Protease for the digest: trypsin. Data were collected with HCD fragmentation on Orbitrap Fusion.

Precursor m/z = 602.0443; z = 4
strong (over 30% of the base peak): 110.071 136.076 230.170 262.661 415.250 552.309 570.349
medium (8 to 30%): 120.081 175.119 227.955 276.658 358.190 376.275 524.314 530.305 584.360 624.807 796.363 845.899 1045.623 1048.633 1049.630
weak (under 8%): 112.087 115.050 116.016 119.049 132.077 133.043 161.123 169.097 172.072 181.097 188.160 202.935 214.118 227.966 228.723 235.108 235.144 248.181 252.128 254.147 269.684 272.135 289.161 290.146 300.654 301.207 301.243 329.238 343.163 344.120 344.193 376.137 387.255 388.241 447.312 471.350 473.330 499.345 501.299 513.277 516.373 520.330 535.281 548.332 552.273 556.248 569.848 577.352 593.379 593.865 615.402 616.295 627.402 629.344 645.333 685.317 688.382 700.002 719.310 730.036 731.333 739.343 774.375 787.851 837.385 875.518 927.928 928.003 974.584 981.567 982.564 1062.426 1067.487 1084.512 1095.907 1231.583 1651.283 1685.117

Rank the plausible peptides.
1. (+229.16)-ANHYVNGGDFGNREDQINR (prob. 0.99)

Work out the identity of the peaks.
imm H 110.071 | imm R-NH3 112.087 | internal-GG 115.050 | imm F 120.081 | imm Y 136.076 | internal-NG 172.072 | y(1) 175.119 | internal-VN 214.118 | intact tag 230.170 | y(2)-NH3 272.135 | b(3)^2 276.658 | y(2) 289.161 | b(1) 301.207 | internal-NGGD 344.120 | b(4)^2 358.190 | a(2) 387.255 | b(2) 415.250 | y(4)-NH3 513.277 | a(3) 524.314 | y(4) 530.305 | b(3)-NH3 535.281 | b(3) 552.309 | y(10)-NH3^2 616.295 | y(10)^2 624.807 | y(5) 645.333 | y(13)^2 739.343 | y(6) 774.375 | y(14)-NH3^2 787.851 | y(14)^2 796.363 | y(15)-NH3^2 837.385 | y(15)^2 845.899 | y(9)-NH3 1084.512 | y(10)-NH3 1231.583

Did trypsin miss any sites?
Yes: after R13 (1 in all).

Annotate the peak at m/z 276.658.
The identity of the m/z 276.658 peak is b(3)^2: the first 3 residues (ANH), charge 2+.

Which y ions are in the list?
y1, y2, y4, y5, y6, y10, y13, y14 and y15.

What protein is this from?
Large ribosomal subunit protein uL30 (RpL7, P32100), residues 228 to 246.